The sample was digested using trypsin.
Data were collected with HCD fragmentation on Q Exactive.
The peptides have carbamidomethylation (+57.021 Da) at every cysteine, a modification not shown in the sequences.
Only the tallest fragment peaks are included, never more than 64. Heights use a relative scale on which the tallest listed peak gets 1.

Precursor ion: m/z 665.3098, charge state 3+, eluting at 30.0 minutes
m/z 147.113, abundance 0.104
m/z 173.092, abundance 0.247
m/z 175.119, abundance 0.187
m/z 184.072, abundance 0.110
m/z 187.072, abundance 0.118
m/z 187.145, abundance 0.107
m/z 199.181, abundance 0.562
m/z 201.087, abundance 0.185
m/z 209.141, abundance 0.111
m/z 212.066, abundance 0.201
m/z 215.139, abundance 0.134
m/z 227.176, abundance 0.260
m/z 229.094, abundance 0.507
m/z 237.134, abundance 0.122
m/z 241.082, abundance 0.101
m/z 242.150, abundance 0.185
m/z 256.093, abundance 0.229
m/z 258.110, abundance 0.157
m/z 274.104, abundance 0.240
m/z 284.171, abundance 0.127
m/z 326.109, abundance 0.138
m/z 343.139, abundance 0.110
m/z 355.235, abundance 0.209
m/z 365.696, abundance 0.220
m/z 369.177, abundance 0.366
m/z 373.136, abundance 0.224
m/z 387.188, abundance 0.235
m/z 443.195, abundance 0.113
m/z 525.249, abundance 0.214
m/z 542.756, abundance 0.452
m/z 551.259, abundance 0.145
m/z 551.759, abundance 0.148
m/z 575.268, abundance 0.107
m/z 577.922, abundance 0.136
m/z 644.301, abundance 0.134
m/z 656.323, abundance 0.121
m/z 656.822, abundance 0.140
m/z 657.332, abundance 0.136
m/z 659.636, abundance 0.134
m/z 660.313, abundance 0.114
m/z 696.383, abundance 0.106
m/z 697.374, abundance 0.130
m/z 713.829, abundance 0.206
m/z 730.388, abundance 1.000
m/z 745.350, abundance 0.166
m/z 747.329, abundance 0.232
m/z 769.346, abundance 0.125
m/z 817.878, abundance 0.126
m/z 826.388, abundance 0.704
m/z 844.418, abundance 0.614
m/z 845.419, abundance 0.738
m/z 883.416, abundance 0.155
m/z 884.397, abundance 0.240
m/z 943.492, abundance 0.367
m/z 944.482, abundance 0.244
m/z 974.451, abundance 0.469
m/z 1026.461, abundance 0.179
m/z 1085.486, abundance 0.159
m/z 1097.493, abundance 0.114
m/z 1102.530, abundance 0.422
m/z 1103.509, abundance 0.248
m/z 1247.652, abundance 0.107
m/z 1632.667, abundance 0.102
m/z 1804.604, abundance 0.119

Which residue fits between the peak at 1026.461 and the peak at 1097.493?
The difference is 71.032, which corresponds to alanine (A), residue mass 71.037.

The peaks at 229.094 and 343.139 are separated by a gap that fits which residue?
Difference 114.045, in line with asparagine (N) (residue mass 114.043).

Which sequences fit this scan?
1. NNNPQSELAAAHGDSESPR 99%

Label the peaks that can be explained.
y16^2 826.39; b2 229.09; y8 884.40; y7 747.33; y14^2 713.83; b2-NH3 212.07; y1 175.12; y10 1026.46; y17^2 883.42; y16^3 551.26; b3-NH3 326.11; prec-NH3^3 659.64; b13-NH3^2 644.30; y16-NH3^2 817.88; y15-NH3^2 769.35; y11 1097.49; b3 343.14; y5 575.27